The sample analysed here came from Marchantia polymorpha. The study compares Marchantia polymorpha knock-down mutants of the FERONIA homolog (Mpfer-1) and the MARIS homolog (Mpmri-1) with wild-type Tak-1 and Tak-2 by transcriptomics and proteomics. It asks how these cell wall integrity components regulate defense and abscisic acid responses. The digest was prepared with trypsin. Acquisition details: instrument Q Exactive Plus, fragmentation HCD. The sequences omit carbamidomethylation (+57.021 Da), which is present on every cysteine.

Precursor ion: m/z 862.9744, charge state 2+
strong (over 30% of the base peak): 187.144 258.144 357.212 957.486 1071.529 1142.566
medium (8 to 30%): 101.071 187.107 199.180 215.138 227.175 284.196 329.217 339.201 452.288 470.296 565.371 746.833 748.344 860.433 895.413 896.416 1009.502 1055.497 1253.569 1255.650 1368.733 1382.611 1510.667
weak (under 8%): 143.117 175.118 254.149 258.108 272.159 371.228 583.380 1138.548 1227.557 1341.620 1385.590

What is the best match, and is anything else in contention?
SVAVLIANPPELSSEAK
Estimated confidence: very strong

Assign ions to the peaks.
{"860.43": "y8", "957.49": "y9", "1071.53": "y10", "1142.57": "y11", "1255.65": "y12", "1368.73": "y13", "187.11": "b2", "258.14": "b3", "357.21": "b4", "470.30": "b5", "583.38": "b6", "339.20": "b4-H2O", "452.29": "b5-H2O", "565.37": "b6-H2O", "329.22": "a4", "199.18": "int. LI-CO", "227.18": "int. LI", "284.20": "int. AVL"}

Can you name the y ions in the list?
y8, y9, y10, y11, y12 and y13.

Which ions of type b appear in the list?
b2, b3, b4, b5 and b6.

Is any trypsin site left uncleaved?
Missed cleavages: none.

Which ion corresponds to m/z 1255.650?
The annotation at m/z 1255.650 is y12, which stands for the last 12 residues (IANPPELSSEAK), charge 1+.